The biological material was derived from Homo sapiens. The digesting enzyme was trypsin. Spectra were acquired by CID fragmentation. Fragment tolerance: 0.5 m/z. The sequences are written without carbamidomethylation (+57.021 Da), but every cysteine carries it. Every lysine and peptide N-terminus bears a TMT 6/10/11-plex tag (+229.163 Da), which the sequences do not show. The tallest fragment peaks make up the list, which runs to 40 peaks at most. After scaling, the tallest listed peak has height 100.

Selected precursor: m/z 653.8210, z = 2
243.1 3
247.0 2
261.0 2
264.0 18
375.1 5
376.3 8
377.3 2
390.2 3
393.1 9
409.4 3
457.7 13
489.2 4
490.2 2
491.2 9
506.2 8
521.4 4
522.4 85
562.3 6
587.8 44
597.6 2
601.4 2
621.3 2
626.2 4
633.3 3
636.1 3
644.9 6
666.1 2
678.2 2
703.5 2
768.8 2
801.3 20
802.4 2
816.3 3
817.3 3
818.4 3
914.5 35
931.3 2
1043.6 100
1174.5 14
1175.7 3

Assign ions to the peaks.
y2 at 264.0, y3 at 393.1, y4 at 506.2, y6 at 816.3, b2 at 491.2, b4 at 801.3, b5 at 914.5, b6 at 1043.6, b7 at 1174.5, y2-NH3 at 247.0, y3-H2O at 375.1, y4-NH3 at 489.2, y5-NH3 at 636.1, a3 at 626.2, precursor-H2O++ at 644.9, y4-NH3 iso1 at 490.2, b4 iso1 at 802.4

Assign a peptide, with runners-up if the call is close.
1) NFYFLEMN, confident

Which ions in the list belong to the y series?
y2, y3, y4 and y6.

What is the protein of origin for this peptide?
Propionyl-CoA carboxylase alpha chain, mitochondrial (PCCA, P05165), residues 344 to 351.